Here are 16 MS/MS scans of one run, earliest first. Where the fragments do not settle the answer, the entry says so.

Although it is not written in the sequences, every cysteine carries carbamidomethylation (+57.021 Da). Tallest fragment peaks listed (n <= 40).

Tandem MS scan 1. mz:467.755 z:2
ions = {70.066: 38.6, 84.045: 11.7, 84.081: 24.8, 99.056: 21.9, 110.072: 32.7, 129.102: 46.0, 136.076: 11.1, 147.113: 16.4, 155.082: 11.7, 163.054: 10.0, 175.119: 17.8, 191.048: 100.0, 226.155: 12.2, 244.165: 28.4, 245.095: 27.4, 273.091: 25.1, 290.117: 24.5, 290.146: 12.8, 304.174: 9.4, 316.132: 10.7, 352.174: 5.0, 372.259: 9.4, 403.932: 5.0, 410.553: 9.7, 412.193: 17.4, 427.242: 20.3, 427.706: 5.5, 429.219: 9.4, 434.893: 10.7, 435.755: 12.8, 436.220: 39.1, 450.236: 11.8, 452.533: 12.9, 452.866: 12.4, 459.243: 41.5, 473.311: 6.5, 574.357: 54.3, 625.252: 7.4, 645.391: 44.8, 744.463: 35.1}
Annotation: 147.113 (y1 +K) | 244.165 (y2 +P) | 372.259 (y3 +K) | 473.311 (y4 +T) | 574.357 (y5 +T) | 645.391 (y6 +A) | 744.463 (y7 +V) | 191.048 (b1 +(+43.01)-M(+15.99)) | 290.117 (b2 +V) | 129.102 (y1-18) | 226.155 (y2-18) | 163.054 (a1) | 435.755 (p-64^2) | 459.243 (p-17^2) | 70.066 (imm P) | 84.081 (imm K-17)
Ranking: {"(+43.01)-M(+15.99)VATTKPK": "99%"}
Matched intensity: 58% | Protein match: Nucleolar and coiled-body phosphoprotein 1 (NOLC1, Q14978) | Protein's organism: Homo sapiens

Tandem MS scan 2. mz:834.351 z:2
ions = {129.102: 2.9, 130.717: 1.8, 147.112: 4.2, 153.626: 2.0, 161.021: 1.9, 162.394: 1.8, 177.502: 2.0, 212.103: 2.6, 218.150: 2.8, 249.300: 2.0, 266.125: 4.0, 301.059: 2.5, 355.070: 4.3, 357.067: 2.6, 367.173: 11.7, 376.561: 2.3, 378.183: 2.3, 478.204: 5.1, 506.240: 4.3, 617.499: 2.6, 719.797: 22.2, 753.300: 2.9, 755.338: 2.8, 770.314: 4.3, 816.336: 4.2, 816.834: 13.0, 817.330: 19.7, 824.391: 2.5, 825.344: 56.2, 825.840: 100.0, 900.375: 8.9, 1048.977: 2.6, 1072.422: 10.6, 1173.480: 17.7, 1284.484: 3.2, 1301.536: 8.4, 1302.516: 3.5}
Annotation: 147.112 (y1 +K) | 218.150 (y2 +A) | 378.183 (y3 +C) | 506.240 (y5 +GA) | 753.300 (y7 +SC) | 900.375 (y8 +F) | 1072.422 (y10 +GD) | 1173.480 (y11 +T) | 1301.536 (y12 +Q) | 719.797 (y13^2 +H) | 770.314 (y14^2 +T) | 367.173 (b3 +QTH) | 129.102 (y1-18) | 1284.484 (y12-17) | 212.103 (b2-18) | 478.204 (b4-17) | 825.344 (p-18^2) | 825.840 (p-17^2) | 266.125 (internal HQ)
Ranking: {"QTHQTGDFSCGACAK": "99%"}
Matched intensity: 79% | Protein match: Zinc finger protein 646 (ZNF646, O15015) | Protein's organism: Homo sapiens

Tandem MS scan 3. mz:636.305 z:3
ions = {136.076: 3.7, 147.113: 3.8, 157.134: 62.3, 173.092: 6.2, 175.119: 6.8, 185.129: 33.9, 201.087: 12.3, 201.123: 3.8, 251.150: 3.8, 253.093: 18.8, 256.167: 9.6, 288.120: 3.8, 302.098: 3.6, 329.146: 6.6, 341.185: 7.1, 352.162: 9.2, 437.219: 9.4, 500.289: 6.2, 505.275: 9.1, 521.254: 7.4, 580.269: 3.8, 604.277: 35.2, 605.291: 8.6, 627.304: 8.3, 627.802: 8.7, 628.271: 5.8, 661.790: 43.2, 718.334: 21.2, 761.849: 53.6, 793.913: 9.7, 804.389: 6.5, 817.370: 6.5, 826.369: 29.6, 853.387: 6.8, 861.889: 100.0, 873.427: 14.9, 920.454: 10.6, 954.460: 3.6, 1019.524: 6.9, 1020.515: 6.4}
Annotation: 175.119 (y1 +R) | 505.275 (y5) | 804.389 (y8 +PSD) | 604.277 (y11^2 +SCR) | 661.790 (y12^2 +N(+0.98)) | 718.334 (y13^2 +L) | 761.849 (y14^2 +S) | 826.369 (y15^2 +E) | 861.889 (y16^2 +A) | 185.129 (b2 +AI) | 256.167 (b3 +A) | 817.370 (y15-18^2) | 157.134 (a2) | 173.092 (internal AT) | 201.087 (internal AE) | 201.123 (internal SL) | 288.120 (internal AES)
Ranking: {"AIAESLN(+0.98)SCRPSDASATR": "99%"}
Matched intensity: 72% | Protein match: BRCA1-A complex subunit RAP80 (UIMC1, Q96RL1) | Protein's organism: Homo sapiens

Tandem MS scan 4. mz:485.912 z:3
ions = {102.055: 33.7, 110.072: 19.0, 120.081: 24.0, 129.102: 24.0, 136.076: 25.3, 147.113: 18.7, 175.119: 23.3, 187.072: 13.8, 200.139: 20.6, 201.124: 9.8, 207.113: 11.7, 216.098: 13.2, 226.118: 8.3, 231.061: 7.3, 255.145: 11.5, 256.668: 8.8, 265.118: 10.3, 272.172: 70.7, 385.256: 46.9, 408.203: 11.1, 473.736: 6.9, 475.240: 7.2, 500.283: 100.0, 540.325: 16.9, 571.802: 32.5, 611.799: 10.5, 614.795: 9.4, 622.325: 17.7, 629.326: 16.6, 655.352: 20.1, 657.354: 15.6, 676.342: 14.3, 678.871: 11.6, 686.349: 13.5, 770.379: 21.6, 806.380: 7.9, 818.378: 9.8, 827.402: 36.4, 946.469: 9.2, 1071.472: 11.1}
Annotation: 175.119 (y1 +R) | 272.172 (y2 +P) | 385.256 (y3 +I) | 500.283 (y4 +D) | 629.326 (y5 +E) | 686.349 (y6 +G) | 614.795 (y11^2) | 540.325 (b5) | 655.352 (b6 +D) | 770.379 (b7 +D) | 827.402 (b8 +G) | 1071.472 (b10 +ED) | 255.145 (y2-17) | 200.139 (a2) | 187.072 (internal GE) | 231.061 (internal DD) | 102.055 (imm E)
Ranking: {"NLRGVDDGEDIPR": "80%", "NLRGVDN(+0.98)GEDIPR": "10%"}
More than one peptide fits the precursor and some of the fragments.

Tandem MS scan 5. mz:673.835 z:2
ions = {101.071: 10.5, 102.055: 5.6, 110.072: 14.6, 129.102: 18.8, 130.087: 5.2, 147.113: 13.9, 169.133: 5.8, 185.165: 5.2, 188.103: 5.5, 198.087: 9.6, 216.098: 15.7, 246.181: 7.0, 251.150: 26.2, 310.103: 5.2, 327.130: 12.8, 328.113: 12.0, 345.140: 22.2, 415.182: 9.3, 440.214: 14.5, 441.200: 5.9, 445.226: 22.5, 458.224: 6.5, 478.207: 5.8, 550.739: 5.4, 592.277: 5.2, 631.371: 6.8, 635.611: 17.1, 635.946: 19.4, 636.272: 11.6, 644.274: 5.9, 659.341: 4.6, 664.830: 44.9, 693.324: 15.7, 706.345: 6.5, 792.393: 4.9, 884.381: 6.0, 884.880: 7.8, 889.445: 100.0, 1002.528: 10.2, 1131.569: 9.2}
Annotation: 147.113 (y1 +K) | 246.181 (y2 +V) | 592.277 (y5 +CGE) | 693.324 (y6 +T) | 792.393 (y7 +V) | 889.445 (y8 +P) | 445.226 (y8^2) | 1002.528 (y9 +L) | 1131.569 (y10 +E) | 216.098 (b2 +QS) | 345.140 (b3 +E) | 458.224 (b4 +L) | 129.102 (y1-18) | 130.087 (y1-17) | 198.087 (b2-18) | 327.130 (b3-18) | 328.113 (b3-17) | 440.214 (b4-18) | 441.200 (b4-17) | 101.071 (a1) | 188.103 (a2) | 664.830 (p-18^2) | 644.274 (internal PVTCGE) | 102.055 (imm E)
Ranking: {"QSELPVTCGEVK": "99%"}
Matched intensity: 71% | Protein match: Nuclear autoantigen Sp-100 (SP100, P23497) | Protein's organism: Homo sapiens

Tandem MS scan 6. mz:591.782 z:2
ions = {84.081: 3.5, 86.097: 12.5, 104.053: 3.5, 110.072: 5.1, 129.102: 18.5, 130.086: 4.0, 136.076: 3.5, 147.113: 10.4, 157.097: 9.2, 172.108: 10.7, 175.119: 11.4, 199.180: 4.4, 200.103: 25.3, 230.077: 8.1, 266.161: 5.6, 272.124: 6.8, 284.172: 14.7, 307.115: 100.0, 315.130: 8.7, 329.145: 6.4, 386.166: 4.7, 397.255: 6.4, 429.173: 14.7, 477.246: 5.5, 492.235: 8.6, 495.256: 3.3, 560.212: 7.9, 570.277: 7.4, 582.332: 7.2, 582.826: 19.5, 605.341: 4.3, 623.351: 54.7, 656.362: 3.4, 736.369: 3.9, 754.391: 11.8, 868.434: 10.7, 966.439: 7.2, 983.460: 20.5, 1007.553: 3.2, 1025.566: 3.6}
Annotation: 147.113 (y1 +K) | 284.172 (y2 +H) | 397.255 (y3 +L) | 623.351 (y5 +PE) | 754.391 (y6 +M) | 868.434 (y7 +N) | 983.460 (y8 +D) | 492.235 (y8^2) | 200.103 (b2 +(+43.01)-GV) | 315.130 (b3 +D) | 429.173 (b4 +N) | 560.212 (b5 +M) | 129.102 (y1-18) | 130.086 (y1-17) | 266.161 (y2-18) | 605.341 (y5-18) | 966.439 (y8-17) | 172.108 (a2) | 230.077 (internal DN) | 329.145 (internal VDN) | 477.246 (internal PELH) | 84.081 (imm K-17) | 86.097 (imm L/I) | 104.053 (imm M) | 110.072 (imm H)
Ranking: {"(+43.01)-GVDNMPELHK": "99%"}
Matched intensity: 60% | Protein match: PR domain zinc finger protein 2 (PRDM2, Q13029) | Protein's organism: Homo sapiens

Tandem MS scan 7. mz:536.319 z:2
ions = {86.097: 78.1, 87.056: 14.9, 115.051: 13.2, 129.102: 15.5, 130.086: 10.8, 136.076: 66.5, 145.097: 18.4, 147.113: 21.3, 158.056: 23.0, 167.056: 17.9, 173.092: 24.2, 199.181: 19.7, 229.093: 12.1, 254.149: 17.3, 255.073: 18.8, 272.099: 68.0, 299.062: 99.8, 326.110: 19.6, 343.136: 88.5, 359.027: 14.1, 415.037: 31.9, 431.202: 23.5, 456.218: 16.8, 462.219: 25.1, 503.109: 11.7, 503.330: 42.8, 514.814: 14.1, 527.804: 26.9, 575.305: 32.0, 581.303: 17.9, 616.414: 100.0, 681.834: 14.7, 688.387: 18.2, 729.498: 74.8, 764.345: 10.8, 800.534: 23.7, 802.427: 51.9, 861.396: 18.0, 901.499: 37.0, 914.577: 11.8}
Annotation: 147.113 (y1 +K) | 503.330 (y4 +SLR) | 616.414 (y5 +I) | 729.498 (y6 +I) | 800.534 (y7 +A) | 914.577 (y8 +N) | 158.056 (b1 +(+43.01)-N) | 272.099 (b2 +N) | 343.136 (b3 +A) | 456.218 (b4 +I) | 129.102 (y1-18) | 130.086 (y1-17) | 255.073 (b2-17) | 326.110 (b3-17) | 527.804 (p-17^2) | 86.097 (imm L/I) | 87.056 (imm N)
Ranking: {"(+43.01)-NNAIISLRK": "99%"}
Matched intensity: 52% | Protein match: Zinc transporter ZIP10 (SLC39A10, Q9ULF5) | Protein's organism: Homo sapiens

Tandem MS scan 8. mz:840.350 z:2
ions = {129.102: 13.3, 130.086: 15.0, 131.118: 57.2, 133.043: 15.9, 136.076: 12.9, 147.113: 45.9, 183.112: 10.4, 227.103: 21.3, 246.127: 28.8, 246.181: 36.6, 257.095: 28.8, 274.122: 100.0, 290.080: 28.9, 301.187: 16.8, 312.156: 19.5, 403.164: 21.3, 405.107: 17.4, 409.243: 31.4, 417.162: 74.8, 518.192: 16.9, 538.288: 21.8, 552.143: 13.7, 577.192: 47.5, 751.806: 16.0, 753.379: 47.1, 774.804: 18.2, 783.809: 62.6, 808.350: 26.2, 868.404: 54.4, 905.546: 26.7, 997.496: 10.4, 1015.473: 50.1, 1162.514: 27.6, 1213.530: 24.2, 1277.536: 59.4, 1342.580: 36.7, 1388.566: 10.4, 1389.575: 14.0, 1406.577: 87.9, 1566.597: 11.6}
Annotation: 147.113 (y1 +K) | 246.181 (y2 +V) | 409.243 (y3 +Y) | 538.288 (y4 +E) | 753.379 (y6 +SQ) | 868.404 (y7 +D) | 1015.473 (y8 +F) | 1162.514 (y9 +M(+15.99)) | 1277.536 (y10 +D) | 1406.577 (y11 +E) | 1566.597 (y12 +C) | 783.809 (y12^2) | 274.122 (b2 +IC) | 403.164 (b3 +E) | 518.192 (b4 +D) | 129.102 (y1-18) | 130.086 (y1-17) | 1213.530 (y10-64) | 1342.580 (y11-64) | 1388.566 (y11-18) | 751.806 (y12-64^2) | 774.804 (y12-18^2) | 246.127 (a2) | 808.350 (p-64^2) | 290.080 (internal CE) | 405.107 (internal CED) | 552.143 (internal CEDM(+15.99)) | 133.043 (imm C(cam)) | 136.076 (imm Y) | 1389.575 (y11-18 M+1)
Ranking: {"ICEDM(+15.99)FDSQEYVK": "99%"}
Matched intensity: 76% | Protein match: E3 SUMO-protein ligase ZNF451 (ZNF451, Q9Y4E5) | Protein's organism: Homo sapiens

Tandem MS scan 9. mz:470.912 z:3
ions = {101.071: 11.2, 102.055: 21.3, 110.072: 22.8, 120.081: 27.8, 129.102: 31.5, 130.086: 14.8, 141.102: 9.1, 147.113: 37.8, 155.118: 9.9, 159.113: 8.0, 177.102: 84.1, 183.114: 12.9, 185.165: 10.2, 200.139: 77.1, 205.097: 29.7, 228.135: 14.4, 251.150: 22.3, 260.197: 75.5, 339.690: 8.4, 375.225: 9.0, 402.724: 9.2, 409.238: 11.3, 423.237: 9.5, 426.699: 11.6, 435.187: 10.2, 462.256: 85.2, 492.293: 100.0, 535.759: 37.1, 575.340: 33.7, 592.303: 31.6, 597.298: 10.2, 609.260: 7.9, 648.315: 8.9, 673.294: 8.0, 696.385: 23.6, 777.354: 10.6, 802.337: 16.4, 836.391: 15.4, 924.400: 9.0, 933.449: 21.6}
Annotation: 147.113 (y1 +K) | 260.197 (y2 +L) | 375.225 (y3 +D) | 462.256 (y4 +S) | 575.340 (y5 +L) | 933.449 (y8 +DNE) | 535.759 (y9^2 +H) | 592.303 (y10^2 +L) | 228.135 (b2 +NL) | 836.391 (b7) | 129.102 (y1-18) | 130.086 (y1-17) | 200.139 (a2) | 251.150 (internal LH) | 102.055 (imm E) | 110.072 (imm H)
Ranking: {"NLLHDNELSDLK": "99%"}
Matched intensity: 55% | Protein match: BRCA1-associated RING domain protein 1 (BARD1, Q99728) | Protein's organism: Homo sapiens

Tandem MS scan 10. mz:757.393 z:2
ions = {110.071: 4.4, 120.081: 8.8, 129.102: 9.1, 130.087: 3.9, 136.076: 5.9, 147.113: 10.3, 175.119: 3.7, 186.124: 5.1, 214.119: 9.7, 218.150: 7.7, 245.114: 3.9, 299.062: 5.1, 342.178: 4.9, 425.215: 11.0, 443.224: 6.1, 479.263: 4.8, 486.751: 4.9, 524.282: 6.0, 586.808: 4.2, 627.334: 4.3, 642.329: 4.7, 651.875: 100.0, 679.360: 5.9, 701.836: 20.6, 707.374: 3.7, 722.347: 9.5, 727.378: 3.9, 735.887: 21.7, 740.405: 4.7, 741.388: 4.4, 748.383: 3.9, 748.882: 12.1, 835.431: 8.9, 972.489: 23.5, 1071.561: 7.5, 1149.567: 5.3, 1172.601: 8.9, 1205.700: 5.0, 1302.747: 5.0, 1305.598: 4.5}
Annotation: 147.113 (y1 +K) | 218.150 (y2 +A) | 479.263 (y4 +NF) | 722.347 (y6 +NE) | 835.431 (y7 +I) | 972.489 (y8 +H) | 486.751 (y8^2) | 1071.561 (y9 +V) | 1172.601 (y10 +T) | 586.808 (y10^2) | 707.374 (y12^2 +LQ) | 214.119 (b2 +(+43.01)-GL) | 342.178 (b3 +Q) | 443.224 (b4 +T) | 679.360 (b6 +VH) | 1149.567 (b10) | 129.102 (y1-18) | 130.087 (y1-17) | 642.329 (y11-17^2) | 425.215 (b4-18) | 524.282 (b5-18) | 186.124 (a2) | 748.383 (p-18^2) | 748.882 (p-17^2) | 110.071 (imm H) | 120.081 (imm F)
Ranking: {"(+43.01)-GLQTVHINENFAK": "99%"}
Matched intensity: 50% | Protein match: SNW domain-containing protein 1 (SNW1, Q13573) | Protein's organism: Homo sapiens

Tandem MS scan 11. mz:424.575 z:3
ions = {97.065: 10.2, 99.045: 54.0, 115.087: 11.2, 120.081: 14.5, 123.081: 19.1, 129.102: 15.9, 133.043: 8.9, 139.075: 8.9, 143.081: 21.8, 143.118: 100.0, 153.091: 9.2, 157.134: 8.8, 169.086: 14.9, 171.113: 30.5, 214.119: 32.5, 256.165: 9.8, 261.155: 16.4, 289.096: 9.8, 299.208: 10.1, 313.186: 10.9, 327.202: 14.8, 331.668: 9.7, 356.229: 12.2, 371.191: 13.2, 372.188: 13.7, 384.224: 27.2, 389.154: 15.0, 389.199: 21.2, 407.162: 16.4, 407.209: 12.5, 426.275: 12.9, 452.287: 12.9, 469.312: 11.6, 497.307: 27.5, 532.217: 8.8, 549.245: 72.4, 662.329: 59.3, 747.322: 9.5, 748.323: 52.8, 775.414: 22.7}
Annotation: 261.155 (y2 +NK) | 549.245 (y4 +CQ) | 662.329 (y5 +L) | 331.668 (y5^2) | 775.414 (y6 +L) | 171.113 (b2 +GL) | 313.186 (b4 +AA) | 384.224 (b5 +A) | 497.307 (b6 +L) | 129.102 (y1-18) | 372.188 (y3-17) | 532.217 (y4-17) | 143.118 (a2) | 356.229 (a5) | 469.312 (a6) | 115.087 (internal AA-28) | 143.081 (internal AA) | 214.119 (internal AAA) | 256.165 (internal LAA) | 289.096 (internal CQ) | 327.202 (internal LAAA) | 133.043 (imm C(cam))
Ranking: {"GLAAALLLCQNK": "99%"}
Matched intensity: 63% | Protein match: U4/U6.U5 tri-snRNP-associated protein 1 (SART1, O43290) | Protein's organism: Homo sapiens

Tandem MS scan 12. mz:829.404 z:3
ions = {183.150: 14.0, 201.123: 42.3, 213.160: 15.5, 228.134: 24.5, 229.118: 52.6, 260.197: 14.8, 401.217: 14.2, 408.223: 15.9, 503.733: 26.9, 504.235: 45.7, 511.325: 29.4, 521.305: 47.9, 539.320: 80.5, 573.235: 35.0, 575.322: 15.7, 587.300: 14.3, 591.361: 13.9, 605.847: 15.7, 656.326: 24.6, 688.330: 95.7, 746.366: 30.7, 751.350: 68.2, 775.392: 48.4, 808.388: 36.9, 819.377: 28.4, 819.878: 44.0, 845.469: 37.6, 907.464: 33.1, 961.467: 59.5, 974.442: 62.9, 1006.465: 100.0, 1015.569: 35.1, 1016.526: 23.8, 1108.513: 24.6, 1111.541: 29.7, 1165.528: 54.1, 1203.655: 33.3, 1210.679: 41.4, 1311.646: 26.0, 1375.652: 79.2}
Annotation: 260.197 (y2 +LK) | 746.366 (y6) | 961.467 (y8 +SQ) | 1165.528 (y10 +GM(+15.99)) | 1375.652 (y12 +PL) | 688.330 (y12^2) | 974.442 (y17^2) | 228.134 (b3 +VGA) | 539.320 (b6 +PTI) | 1111.541 (b11) | 1311.646 (y12-64) | 408.223 (b5-18) | 521.305 (b6-18) | 511.325 (a6) | 573.235 (internal PDSCL)
Ranking: {"VGAPTIPDSCLPLGM(+15.99)SQEDNQLK": "90%"}
Matched intensity: 45% | Protein match: Polyribonucleotide 5'-hydroxyl-kinase Clp1 (CLP1, Q92989) | Protein's organism: Homo sapiens

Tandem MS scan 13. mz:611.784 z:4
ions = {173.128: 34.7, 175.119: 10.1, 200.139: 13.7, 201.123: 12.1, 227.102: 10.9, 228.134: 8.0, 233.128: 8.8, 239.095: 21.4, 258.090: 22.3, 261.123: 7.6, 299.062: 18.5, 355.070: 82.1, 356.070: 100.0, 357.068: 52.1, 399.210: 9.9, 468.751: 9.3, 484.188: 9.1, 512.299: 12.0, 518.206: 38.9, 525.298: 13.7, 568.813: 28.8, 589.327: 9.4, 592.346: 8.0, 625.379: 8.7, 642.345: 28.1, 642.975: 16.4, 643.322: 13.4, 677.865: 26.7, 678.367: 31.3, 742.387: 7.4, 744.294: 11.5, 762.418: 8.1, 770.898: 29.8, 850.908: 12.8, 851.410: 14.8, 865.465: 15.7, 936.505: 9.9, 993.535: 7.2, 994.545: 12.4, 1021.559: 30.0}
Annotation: 175.119 (y1 +R) | 399.210 (y3 +SH) | 512.299 (y4 +L) | 625.379 (y5 +L) | 936.505 (y8 +SSH) | 468.751 (y8^2) | 525.298 (y9^2 +L) | 568.813 (y10^2 +S) | 642.345 (y11^2 +F) | 677.865 (y12^2 +A) | 742.387 (y13^2 +E) | 770.898 (y14^2 +G) | 850.908 (y15^2 +C) | 642.975 (y17^3 +PE) | 261.123 (b2 +PY) | 518.206 (b4 +PC) | 744.294 (b6 +PE) | 233.128 (a2) | 484.188 (internal PCPE) | 678.367 (y12^2 M+1) | 851.410 (y15^2 M+1)
Ranking: {"PYPCPECGEAFSLSSHLLSHR": "99%"}
Matched intensity: 42% | Protein match: Zinc finger protein 697 (ZNF697, Q5TEC3) | Protein's organism: Homo sapiens

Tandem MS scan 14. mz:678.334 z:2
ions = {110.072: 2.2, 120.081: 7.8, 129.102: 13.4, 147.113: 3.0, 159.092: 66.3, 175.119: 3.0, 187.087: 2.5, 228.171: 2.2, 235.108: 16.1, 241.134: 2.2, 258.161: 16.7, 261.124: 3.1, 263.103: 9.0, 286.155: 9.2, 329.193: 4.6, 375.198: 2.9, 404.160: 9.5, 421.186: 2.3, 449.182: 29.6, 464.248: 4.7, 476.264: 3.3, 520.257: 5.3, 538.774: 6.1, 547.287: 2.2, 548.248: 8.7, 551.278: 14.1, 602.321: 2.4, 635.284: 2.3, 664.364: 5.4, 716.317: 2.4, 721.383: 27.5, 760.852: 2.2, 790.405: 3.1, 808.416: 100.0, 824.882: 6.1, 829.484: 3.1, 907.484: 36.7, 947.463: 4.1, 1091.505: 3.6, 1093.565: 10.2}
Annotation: 175.119 (y1 +R) | 464.248 (y4 +STT) | 551.278 (y5 +S) | 664.364 (y6 +L) | 721.383 (y7 +G) | 808.416 (y8 +S) | 907.484 (y9 +V) | 1093.565 (y10 +W) | 547.287 (y10^2) | 263.103 (b2 +N(+0.98)F) | 449.182 (b3 +W) | 548.248 (b4 +V) | 635.284 (b5 +S) | 790.405 (y8-18) | 538.774 (y10-17^2) | 235.108 (a2) | 421.186 (a3) | 520.257 (a4) | 258.161 (internal WV-28) | 286.155 (internal WV) | 120.081 (imm F) | 159.092 (imm W)
Ranking: {"N(+0.98)FWVSGLSSTTR": "99%"}
Matched intensity: 84% | Protein match: Scaffold attachment factor B1 (SAFB, Q15424) | Protein's organism: Homo sapiens

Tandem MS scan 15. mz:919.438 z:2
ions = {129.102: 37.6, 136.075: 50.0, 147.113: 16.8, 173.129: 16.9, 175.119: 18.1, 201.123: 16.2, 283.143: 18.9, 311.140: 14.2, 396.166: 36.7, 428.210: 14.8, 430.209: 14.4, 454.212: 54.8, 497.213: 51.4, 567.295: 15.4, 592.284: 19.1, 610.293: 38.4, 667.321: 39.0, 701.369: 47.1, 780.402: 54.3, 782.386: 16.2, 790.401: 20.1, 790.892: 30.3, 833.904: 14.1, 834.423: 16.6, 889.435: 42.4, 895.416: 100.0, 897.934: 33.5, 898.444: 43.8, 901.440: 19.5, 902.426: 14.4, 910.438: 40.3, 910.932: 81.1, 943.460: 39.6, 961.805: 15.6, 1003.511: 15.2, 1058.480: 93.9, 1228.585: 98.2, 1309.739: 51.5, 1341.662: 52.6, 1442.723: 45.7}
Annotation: 147.113 (y1 +K) | 454.212 (y3 +CF) | 567.295 (y4 +I) | 895.416 (y7 +PCA) | 1058.480 (y8 +Y) | 1228.585 (y10 +GI) | 1341.662 (y11 +L) | 1442.723 (y12 +T) | 790.401 (y13^2 +H) | 833.904 (y14^2 +S) | 396.166 (b3 +(+43.01)-QSH) | 497.213 (b4 +T) | 610.293 (b5 +L) | 667.321 (b6 +G) | 780.402 (b7 +I) | 943.460 (b8 +Y) | 129.102 (y1-18) | 592.284 (b5-18) | 910.438 (p-18^2) | 910.932 (p-17^2) | 136.075 (imm Y)
Ranking: {"(+43.01)-QSHTLGIYPCAICFK": "99%"}
Matched intensity: 68% | Protein match: Zinc finger protein 646 (ZNF646, O15015) | Protein's organism: Homo sapiens

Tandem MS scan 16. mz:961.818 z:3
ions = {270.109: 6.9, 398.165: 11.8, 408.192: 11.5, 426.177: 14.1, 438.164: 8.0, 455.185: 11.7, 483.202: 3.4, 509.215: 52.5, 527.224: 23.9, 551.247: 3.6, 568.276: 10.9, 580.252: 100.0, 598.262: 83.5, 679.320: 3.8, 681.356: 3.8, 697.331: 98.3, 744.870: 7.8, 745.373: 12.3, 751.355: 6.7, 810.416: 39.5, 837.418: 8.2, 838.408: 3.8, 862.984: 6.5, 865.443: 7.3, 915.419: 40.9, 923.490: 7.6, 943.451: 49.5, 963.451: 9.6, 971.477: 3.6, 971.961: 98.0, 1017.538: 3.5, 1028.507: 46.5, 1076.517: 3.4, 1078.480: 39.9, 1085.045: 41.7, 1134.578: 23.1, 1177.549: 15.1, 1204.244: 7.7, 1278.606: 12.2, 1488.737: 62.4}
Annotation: 408.192 (y3 +CTK) | 915.419 (y7) | 1078.480 (y8 +Y) | 1177.549 (y9 +V) | 1278.606 (y10 +T) | 1488.737 (y12 +PL) | 744.870 (y12^2) | 837.418 (y14^2 +GQ) | 943.451 (y16^2 +PD) | 971.961 (y17^2 +G) | 1028.507 (y18^2 +I) | 1085.045 (y19^2 +I) | 1134.578 (y20^2 +V) | 963.451 (y17-17^2) | 426.177 (b3-17) | 527.224 (b4-17) | 598.262 (b5-17) | 697.331 (b6-17) | 810.416 (b7-17) | 923.490 (b8-17) | 270.109 (internal GPD) | 398.165 (internal PDGQ) | 745.373 (y12^2 M+1)
Ranking: {"QWQTAVIIGPDGQPLTVYPCHICTK with an M+1 precursor": "60%", "Q(+0.98)WQTAVIIGPDGQPLTVYPCHICTK": "30%"}
Protein match: Zinc finger protein 711 (ZNF711, Q9Y462) | Protein's organism: Homo sapiens

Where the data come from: The sample material stems from Homo sapiens. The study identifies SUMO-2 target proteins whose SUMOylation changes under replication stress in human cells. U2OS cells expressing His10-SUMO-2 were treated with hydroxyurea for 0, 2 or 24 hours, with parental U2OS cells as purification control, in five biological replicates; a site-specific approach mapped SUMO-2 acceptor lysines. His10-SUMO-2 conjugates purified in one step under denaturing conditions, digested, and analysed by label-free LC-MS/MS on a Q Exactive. The proteins underwent trypsin digestion. Precursor fragmentation: HCD.